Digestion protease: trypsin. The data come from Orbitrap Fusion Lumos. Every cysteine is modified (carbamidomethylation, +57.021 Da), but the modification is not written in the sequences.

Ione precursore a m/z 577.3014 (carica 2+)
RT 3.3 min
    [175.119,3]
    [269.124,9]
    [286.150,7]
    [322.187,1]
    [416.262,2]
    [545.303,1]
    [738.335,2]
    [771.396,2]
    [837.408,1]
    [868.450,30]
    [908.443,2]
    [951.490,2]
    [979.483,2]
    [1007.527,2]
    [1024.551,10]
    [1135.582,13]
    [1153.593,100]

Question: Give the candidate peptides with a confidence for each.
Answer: ERPPEEVAAR (prob. 99%)

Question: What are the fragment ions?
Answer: 175.12 [y1+] | 269.12 [b2-NH3+] | 286.15 [b2+] | 416.26 [y4+] | 545.30 [y5+] | 738.34 [b6+] | 771.40 [y7+] | 837.41 [b7+] | 868.45 [y8+] | 908.44 [b8+] | 951.49 [a9+] | 979.48 [b9+] | 1007.53 [y9-NH3+] | 1024.55 [y9+] | 1153.59 [p+]

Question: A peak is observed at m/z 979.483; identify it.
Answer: That's b9+ at m/z 979.483, in other words the first 9 residues (ERPPEEVAA), charge 1+.

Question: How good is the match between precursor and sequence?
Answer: theoretical_mz=577.3016; error=-0.4 ppm.

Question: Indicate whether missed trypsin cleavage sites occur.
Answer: No missed sites.